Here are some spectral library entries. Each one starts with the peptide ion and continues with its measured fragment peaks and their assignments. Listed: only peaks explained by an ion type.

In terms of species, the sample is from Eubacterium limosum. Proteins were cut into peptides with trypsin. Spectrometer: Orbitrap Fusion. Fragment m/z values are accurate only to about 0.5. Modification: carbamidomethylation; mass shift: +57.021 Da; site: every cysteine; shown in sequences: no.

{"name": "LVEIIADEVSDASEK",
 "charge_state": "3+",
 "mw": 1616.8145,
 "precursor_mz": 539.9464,
 "msms": [[185.14, 3, "a2"], [213.25, 5, "b2"], [318.74, 10, "y6(2+)"], [342.17, 4, "b3"], [363.20, 7, "y3"], [368.30, 22, "y7(2+)"], [434.29, 4, "y4"], [442.38, 11, "b8(2+)"], [455.24, 7, "b4"], [482.84, 13, "b9-H2O(2+)"], [490.13, 9, "y9(2+)"], [491.83, 100, "b9(2+)"], [525.76, 10, "y10(2+)"], [549.21, 14, "y5"], [550.21, 5, "y5 iso1"], [568.32, 20, "b5"], [569.23, 9, "b5 iso1"], [582.43, 4, "y11(2+)"], [618.21, 4, "y6-H2O"], [628.50, 11, "b12(2+)"], [636.24, 97, "y6"], [637.25, 25, "y6 iso1"], [639.28, 11, "b6 or y12(2+)"], [703.40, 16, "y13(2+)"], [735.32, 15, "y7"], [754.38, 6, "b7"], [883.43, 39, "b8"], [884.43, 17, "b8 iso1"], [982.44, 4, "b9"], [983.59, 3, "b9 iso1"]]}
Match confidence: very strong

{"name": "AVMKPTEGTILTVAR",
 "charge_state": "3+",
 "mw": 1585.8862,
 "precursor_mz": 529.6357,
 "msms": [[246.23, 5, "y2"], [280.37, 4, "y5(2+)"], [336.75, 4, "y6(2+)"], [345.23, 19, "y3"], [430.27, 2, "b4"], [446.34, 29, "y4"], [447.28, 6, "y4 iso1"], [458.24, 3, "b9(2+)"], [505.91, 36, "b10-H2O(2+) or y14(3+)"], [514.73, 23, "b10(2+)"], [523.82, 100, "p-H2O(3+)"], [559.38, 32, "y5"], [560.46, 14, "y5 iso1"], [571.57, 53, "b11(2+)"], [622.11, 28, "b12(2+)"], [643.57, 2, "y12(2+)"], [662.61, 14, "b13-H2O(2+)"], [671.61, 7, "b13(2+)"], [707.02, 4, "b14(2+)"], [915.53, 6, "b9"], [916.54, 3, "b9 iso1"], [1028.74, 4, "b10"]]}
Match confidence: very strong

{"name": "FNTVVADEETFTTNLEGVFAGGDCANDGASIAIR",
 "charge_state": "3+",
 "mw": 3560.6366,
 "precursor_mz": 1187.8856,
 "msms": [[359.26, 25, "y3"], [559.37, 38, "y5"], [687.36, 21, "y7"], [724.58, 24, "y15(2+)"], [798.15, 100, "y16(2+)"], [802.47, 17, "y8"], [876.06, 22, "y18(2+)"], [916.49, 22, "y9"], [940.77, 16, "y19(2+)"], [984.83, 18, "b18(2+)"], [1005.40, 23, "b9"], [1054.22, 44, "y21(2+)"], [1058.07, 17, "b19(2+)"], [1104.55, 32, "y22(2+)"], [1106.62, 13, "b10"], [1147.61, 14, "y11"], [1155.34, 67, "y23(2+)"], [1229.03, 37, "y24(2+)"], [1253.63, 31, "b11"], [1254.60, 24, "b11 iso1"], [1279.32, 28, "y25(2+) or b24-H2O(2+)"], [1319.75, 21, "y13"], [1354.59, 15, "b12"], [1376.74, 51, "y14"], [1377.69, 23, "y14 iso1"], [1408.48, 14, "y27(2+)"], [1447.81, 20, "y15"], [1448.74, 14, "y15 iso1"], [1466.14, 24, "y28(2+)"], [1466.88, 16, "b28(2+)"], [1493.27, 30, "b29-H2O(2+)"], [1501.44, 35, "y29(2+)"], [1502.35, 37, "b29(2+)"], [1594.74, 44, "y16"], [1595.74, 17, "y16 iso1"], [1602.29, 15, "b31(2+)"], [1637.91, 20, "b32(2+)"], [1682.84, 16, "b15"], [1683.87, 14, "b15 iso1"], [1694.77, 61, "b33(2+)"], [1811.86, 21, "b16"], [1967.84, 59, "b18"], [1968.88, 64, "b18 iso1"]]}
Match confidence: very strong

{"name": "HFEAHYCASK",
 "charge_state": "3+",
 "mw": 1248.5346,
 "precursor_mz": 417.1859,
 "msms": [[147.16, 12, "y1"], [285.18, 32, "b2"], [311.72, 41, "b5(2+)"], [314.79, 20, "y5(2+)"], [393.38, 26, "b6(2+)"], [396.17, 69, "b3-H2O"], [411.30, 48, "p-H2O(3+)"], [465.18, 20, "y4"], [473.49, 39, "b7(2+)"], [483.14, 25, "y8(2+)"], [552.41, 30, "b9(2+)"], [556.83, 100, "y9(2+)"], [628.18, 93, "y5"], [629.32, 35, "y5 iso1"]]}
Match confidence: very strong